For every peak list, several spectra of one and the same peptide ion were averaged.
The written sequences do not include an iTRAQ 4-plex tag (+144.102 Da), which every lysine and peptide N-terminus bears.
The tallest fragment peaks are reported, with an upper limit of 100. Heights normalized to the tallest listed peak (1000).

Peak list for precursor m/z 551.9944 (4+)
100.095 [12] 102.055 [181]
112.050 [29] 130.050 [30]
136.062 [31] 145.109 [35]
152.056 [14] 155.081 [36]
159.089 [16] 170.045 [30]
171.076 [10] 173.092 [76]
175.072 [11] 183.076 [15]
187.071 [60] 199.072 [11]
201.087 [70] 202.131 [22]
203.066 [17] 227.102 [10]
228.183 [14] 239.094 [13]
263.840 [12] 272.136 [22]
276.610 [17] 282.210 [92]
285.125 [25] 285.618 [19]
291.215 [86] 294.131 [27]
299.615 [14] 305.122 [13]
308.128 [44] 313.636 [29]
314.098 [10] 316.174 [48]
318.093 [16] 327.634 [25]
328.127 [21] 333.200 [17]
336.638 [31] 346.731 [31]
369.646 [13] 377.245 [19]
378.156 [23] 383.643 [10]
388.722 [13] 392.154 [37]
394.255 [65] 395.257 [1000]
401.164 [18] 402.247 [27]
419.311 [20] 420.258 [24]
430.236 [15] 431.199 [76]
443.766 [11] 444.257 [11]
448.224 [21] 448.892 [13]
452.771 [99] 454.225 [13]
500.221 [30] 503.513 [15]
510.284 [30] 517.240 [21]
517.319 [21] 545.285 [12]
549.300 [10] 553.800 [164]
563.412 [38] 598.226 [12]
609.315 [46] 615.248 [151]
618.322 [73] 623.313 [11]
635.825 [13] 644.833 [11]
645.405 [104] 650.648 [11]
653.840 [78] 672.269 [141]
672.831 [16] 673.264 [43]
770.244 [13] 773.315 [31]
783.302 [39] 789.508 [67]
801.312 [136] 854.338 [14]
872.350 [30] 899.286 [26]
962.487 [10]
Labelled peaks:
* 291.215 = y1 +K
* 563.412 = y2 +K
* 282.210 = y2^2
* 346.731 = y3^2 +E
* 789.508 = y4 +P
* 395.257 = y4^2
* 263.840 = y4^3
* 452.771 = y5^2 +D
* 510.284 = y6^2 +D
* 553.800 = y7^2 +S
* 618.322 = y8^2 +E
* 653.840 = y9^2 +A
* 202.131 = b1 +G
* 316.174 = b2 +N
* 431.199 = b3 +D
* 770.244 = b6 +S[+79.9663]DG
* 899.286 = b7 +E
* 443.766 = y5-H2O^2
* 444.257 = y5-NH3^2
* 545.285 = y7-NH3^2
* 609.315 = y8-H2O^2
* 644.833 = y9-H2O^2
* 500.221 = b4-H3PO4
* 615.248 = b5-H3PO4
* 672.269 = b6-H3PO4
* 801.312 = b7-H3PO4
* 872.350 = b8-H3PO4
* 173.092 = internal EA-CO
* 175.072 = internal SD-CO
* 183.076 = internal EA-H2O
* 187.071 = internal GE
* 201.087 = internal EA
* 203.066 = internal SD
* 227.102 = internal PE
* 318.093 = internal SDD
* 402.247 = internal EK
* 102.055 = imm(E)
* 145.109 = intact tag
* 673.264 = b6-H3PO4 13C
Possible peptides:
1. GNDS[+79.9663]DGEAESDDPEKK: 0.99
Bonds covered: 13 of 15 | From protein: Vacuolar protein sorting-associated protein 4B (Vps4b, P46467) | Location: 99-114

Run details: The specimen is from Mus musculus. Precursors were fragmented using HCD.